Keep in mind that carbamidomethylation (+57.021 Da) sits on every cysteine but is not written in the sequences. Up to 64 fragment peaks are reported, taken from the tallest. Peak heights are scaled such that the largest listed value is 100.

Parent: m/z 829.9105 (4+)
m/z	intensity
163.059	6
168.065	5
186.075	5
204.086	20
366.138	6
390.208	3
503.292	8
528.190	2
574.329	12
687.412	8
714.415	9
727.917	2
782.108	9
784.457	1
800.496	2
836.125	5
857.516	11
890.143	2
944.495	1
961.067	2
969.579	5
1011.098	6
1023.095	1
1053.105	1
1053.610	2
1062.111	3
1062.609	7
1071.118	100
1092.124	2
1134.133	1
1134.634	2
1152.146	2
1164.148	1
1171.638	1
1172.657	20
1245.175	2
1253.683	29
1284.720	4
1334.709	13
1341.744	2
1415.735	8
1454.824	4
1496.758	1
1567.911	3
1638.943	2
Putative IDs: {"KLRN[Glycan:HexNAc2Hex6]LTNQLGLLAINTR": "high, 90%"}
Modified residues: an N-glycan of composition HexNAc2Hex6 on N4 | Molecular formula: C136H238N30O64 | Share of listed intensity explained: 83% | Bond coverage: 6 of 16 | Protein's organism: Mus musculus | Residues whose order the peaks leave open: K1-L9, N15-R17
Assignments:
390.208: y(3)
503.292: y(4)
574.329: y(5)
687.412: y(6)
800.496: y(7)
857.516: y(8)
168.065: oxonium HexNAc-2H2O
186.075: oxonium HexNAc-H2O
204.086: oxonium HexNAc
366.138: oxonium HexHexNAc
528.190: oxonium Hex2HexNAc
714.415: Y1+++
782.108: Y2+++
836.125: Y3+++
890.143: Y4+++
969.579: Y0++
1071.118: Y1++
1172.657: Y2++
1253.683: Y3++
1334.709: Y4++
1415.735: Y5++

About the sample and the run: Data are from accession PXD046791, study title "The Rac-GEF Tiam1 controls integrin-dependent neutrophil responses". Derived from Mus musculus. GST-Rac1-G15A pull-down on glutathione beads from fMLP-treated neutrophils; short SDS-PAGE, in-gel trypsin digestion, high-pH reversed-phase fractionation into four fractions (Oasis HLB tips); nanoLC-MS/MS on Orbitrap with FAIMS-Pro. Enzymatic digestion was performed using trypsin. Fragmentation by HCD; spectra measured on Orbitrap Fusion Lumos.